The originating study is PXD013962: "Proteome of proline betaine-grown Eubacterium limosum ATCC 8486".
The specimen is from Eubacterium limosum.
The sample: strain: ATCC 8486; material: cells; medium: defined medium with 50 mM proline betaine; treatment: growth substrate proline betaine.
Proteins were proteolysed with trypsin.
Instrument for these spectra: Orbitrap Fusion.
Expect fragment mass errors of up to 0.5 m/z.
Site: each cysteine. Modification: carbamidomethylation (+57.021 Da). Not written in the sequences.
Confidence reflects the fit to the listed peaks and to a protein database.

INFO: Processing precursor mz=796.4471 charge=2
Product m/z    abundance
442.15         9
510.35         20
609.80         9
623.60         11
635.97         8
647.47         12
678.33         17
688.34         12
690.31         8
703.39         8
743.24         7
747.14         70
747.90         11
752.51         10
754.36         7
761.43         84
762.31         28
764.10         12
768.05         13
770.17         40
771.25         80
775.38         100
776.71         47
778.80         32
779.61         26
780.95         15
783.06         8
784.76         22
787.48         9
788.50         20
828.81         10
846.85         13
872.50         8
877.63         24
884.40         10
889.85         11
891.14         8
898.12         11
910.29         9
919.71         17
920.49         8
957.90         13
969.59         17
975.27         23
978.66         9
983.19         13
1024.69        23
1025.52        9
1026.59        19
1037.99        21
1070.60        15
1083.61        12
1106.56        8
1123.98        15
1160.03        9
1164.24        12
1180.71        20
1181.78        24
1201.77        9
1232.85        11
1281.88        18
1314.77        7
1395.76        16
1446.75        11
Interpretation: VPNTGVFVQYLLNK - 99%
Modified residues: none | Molecular formula: C75H118N18O20 | Error: +1.7 ppm | Matched intensity: 30% | Bonds covered: 8 of 13 | Observed mass: 1590.880 Da | Order taken from the database: Q9-K14
Annotation: y13^2+ = 747.14, y6-NH3 = 761.43, y6-NH3 13C = 762.31, y6 = 778.80, prec-H2O^2+ = 787.48, y7 = 877.63, y8 = 1024.69, y8 13C = 1025.52, y9 = 1123.98, y10 = 1180.71, b11-NH3 = 1201.77, y11 = 1281.88, b12-NH3 = 1314.77, y12 = 1395.76